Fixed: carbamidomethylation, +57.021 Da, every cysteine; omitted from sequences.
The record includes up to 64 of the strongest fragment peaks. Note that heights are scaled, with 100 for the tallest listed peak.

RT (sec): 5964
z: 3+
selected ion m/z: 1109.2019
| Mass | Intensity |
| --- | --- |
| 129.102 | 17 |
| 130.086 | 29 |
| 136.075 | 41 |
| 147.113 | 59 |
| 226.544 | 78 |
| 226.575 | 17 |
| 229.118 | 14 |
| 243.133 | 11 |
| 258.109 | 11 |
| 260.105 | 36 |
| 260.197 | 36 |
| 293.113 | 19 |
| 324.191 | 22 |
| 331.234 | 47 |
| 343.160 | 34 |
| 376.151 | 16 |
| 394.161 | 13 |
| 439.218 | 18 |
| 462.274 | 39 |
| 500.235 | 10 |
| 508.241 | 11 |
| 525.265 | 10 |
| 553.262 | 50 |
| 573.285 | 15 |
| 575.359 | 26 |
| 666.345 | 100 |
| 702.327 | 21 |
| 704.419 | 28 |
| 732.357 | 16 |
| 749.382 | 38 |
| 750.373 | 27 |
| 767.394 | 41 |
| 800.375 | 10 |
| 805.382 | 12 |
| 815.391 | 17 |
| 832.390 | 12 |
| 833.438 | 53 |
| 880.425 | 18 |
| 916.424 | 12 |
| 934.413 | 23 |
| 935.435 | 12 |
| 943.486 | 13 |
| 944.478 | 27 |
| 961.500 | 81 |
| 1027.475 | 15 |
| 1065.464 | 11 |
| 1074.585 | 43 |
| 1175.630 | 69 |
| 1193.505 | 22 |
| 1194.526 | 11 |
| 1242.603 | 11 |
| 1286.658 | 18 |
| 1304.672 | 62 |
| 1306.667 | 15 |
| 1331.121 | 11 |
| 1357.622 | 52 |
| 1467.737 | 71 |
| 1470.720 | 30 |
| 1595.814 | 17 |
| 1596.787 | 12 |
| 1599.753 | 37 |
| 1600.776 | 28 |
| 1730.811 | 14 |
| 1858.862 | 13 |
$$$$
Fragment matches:
  147.113 y1 +K
  260.197 y2 +L
  331.234 y3 +A
  462.274 y4 +M
  575.359 y5 +L
  833.438 y7 +EE
  961.500 y8 +Q
  1074.585 y9 +L
  1175.630 y10 +T
  1304.672 y11 +E
  1467.737 y12 +Y
  324.191 b3 +(-17.03)-QVL
  439.218 b4 +D
  553.262 b5 +N
  666.345 b6 +L
  767.394 b7 +T
  1027.475 b9 +ME
  1242.603 b11 +KS
  1357.622 b12 +D
  1470.720 b13 +L
  1599.753 b14 +E
  800.375 b14 2+
  1730.811 b15 +M
  1858.862 b16 +Q
  129.102 y1-H2O
  130.086 y1-NH3
  943.486 y8-H2O
  944.478 y8-NH3
  1286.658 y11-H2O
  749.382 b7-H2O
  750.373 b7-NH3
  880.425 b8-H2O
  525.265 a5
  229.118 internal LD
  243.133 internal LE
  258.109 internal QE
  260.105 internal MQ
  293.113 internal YE
  343.160 internal LDN
  376.151 internal YET-H2O
  394.161 internal YET
  500.235 internal LQEE
  136.075 Imm-Y
Match: (-17.03)-QVLDNLTMEKSDLEMQYETLQEELMALK - 0.99
Modifications: cyclisation to pyroglutamate on the N-terminus
Elemental formula: C143H233N33O51S3
Monoisotopic mass: 3324.5815 Da
Precursor mass error: +0.7 ppm
Intensity explained: 78%
Cleavages seen: 22 of 27
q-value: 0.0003
Protein match: Keratin, type I cytoskeletal 9 (KRT9, P35527)
Protein positions: 262-289
Neutral mass: 3324.584 Da
Order not fixed by the main ion series: Q1-L3, M8-E9, K10-S11

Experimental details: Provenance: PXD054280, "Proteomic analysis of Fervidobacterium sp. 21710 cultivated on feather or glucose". The study asks which enzymes the thermophilic anaerobic bacterium Fervidobacterium sp. 21710 uses to degrade chicken feather keratin. Cells were grown with feather or glucose as sole carbon source, and both the cellular proteome and the exoproteome were analysed by label-free shotgun proteomics and compared between feather and glucose cultures. Sample conditions: organism: Fervidobacterium sp; strain: DSM 21710; genome: CP126500. Proteolysis: trypsin. Measured on Orbitrap Exploris 480.